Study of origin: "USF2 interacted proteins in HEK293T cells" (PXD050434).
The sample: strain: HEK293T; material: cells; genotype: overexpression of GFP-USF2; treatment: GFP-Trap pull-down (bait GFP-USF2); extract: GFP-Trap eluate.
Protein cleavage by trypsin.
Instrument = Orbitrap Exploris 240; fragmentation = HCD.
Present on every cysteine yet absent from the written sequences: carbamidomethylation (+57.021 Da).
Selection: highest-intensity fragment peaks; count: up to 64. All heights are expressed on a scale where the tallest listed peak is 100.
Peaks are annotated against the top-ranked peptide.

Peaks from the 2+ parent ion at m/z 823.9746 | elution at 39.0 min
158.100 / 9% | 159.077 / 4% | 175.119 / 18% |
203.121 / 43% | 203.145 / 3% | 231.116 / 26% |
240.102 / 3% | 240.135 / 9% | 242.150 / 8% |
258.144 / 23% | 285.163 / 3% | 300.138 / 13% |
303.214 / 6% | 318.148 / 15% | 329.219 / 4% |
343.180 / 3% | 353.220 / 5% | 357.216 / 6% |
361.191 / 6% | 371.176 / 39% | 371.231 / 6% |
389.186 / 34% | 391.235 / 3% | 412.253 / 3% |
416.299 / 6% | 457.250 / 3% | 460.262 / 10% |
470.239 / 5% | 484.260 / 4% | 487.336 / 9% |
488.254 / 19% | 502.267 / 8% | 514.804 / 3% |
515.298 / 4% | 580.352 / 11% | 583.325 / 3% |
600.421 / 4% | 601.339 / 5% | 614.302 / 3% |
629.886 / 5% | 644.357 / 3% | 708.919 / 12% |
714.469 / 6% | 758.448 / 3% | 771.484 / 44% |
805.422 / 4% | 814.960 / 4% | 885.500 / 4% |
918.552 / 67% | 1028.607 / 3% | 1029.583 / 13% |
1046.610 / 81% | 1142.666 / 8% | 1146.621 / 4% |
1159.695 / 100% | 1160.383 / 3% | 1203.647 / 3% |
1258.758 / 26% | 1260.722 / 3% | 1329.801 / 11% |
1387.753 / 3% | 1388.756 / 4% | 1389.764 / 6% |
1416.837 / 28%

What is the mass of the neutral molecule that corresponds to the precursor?
1645.935 Da, found by subtracting 1.00728 from the m/z and multiplying the difference by 2.

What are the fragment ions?
175.119: y1+ +R, 303.214: y2+ +K, 416.299: y3+ +L, 487.336: y4+ +A, 600.421: y5+ +I, 714.469: y6+ +N, 771.484: y7+ +G, 918.552: y8+ +F, 1046.610: y9+ +Q, 1159.695: y10+ +L, 580.352: y10++, 1258.758: y11+ +V, 629.886: y11++, 1329.801: y12+ +A, 1416.837: y13+ +S, 708.919: y13++, 758.448: y14++ +V, 231.116: b2+ +MV, 318.148: b3+ +S, 389.186: b4+ +A, 488.254: b5+ +V, 601.339: b6+ +L, 1029.583: y9-NH3+, 515.298: y9-NH3++, 1142.666: y10-NH3+, 300.138: b3-H2O+, 371.176: b4-H2O+, 470.239: b5-H2O+, 583.325: b6-H2O+, 203.121: a2+, 361.191: a4+, 460.262: a5+, 159.077: internal SA, 240.135: internal VSA-H2O, 242.150: internal LQ, 258.144: internal VSA, 357.216: internal VSAV, 371.231: internal SAVL, 412.253: internal AVLQ

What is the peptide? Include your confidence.
MVSAVLQFGNIALKR (99%)

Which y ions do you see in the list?
y1, y2, y3, y4, y5, y6, y7, y8, y9, y10, y11, y12, y13 and y14.

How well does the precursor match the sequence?
The calculated m/z is 823.9742, so the error is +0.5 ppm.